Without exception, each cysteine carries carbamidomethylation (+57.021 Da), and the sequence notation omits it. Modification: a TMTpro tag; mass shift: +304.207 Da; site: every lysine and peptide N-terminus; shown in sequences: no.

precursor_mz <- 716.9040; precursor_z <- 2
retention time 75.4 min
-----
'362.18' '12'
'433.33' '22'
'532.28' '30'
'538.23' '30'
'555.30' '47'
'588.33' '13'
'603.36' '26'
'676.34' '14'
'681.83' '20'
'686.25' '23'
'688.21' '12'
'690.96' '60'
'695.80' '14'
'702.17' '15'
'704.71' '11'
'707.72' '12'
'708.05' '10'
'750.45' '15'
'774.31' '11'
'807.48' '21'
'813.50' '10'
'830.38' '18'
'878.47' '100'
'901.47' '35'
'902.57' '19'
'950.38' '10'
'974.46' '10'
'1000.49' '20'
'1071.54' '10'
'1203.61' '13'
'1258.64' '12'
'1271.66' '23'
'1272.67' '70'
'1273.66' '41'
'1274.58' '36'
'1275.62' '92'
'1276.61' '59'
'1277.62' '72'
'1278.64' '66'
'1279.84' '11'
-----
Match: GAVAFGAPPWR
Confidence: secure, 99%
Next best: n/a
Mods: only the fixed ones | Calculated monoisotopic mass: 1431.7948 Da | Mass error: -0.9 ppm | Bond coverage: 8 of 10 | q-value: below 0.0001 | Protein: Oxidoreductase (KY5_4724, A0A291QDQ1) | Position in protein: 214-224 | Organism: Streptomyces formicae | Measured neutral mass: 1431.793 Da | Residues the ladder does not order: P8-W10
Ion assignments:
m/z 555.30: y4
m/z 830.38: y7 +FGA
m/z 901.47: y8 +A
m/z 1000.49: y9 +V
m/z 1071.54: y10 +A
m/z 362.18: b1 +G
m/z 433.33: b2 +A
m/z 532.28: b3 +V
m/z 603.36: b4 +A
m/z 750.45: b5 +F
m/z 807.48: b6 +G
m/z 878.47: b7 +A
m/z 1258.64: b10 +PPW
m/z 538.23: y4-NH3
m/z 707.72: prec-H2O^2
m/z 902.57: y8 M+1

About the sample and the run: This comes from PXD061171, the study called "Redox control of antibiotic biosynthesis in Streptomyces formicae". The sample material stems from Streptomyces formicae. The sample: material: whole-cell biomass; medium: SFM agar; time: 5 days growth. Proteolytic enzyme: trypsin. These are CID spectra acquired on Orbitrap Eclipse. MS2 resolution: low (0.5 m/z tolerance).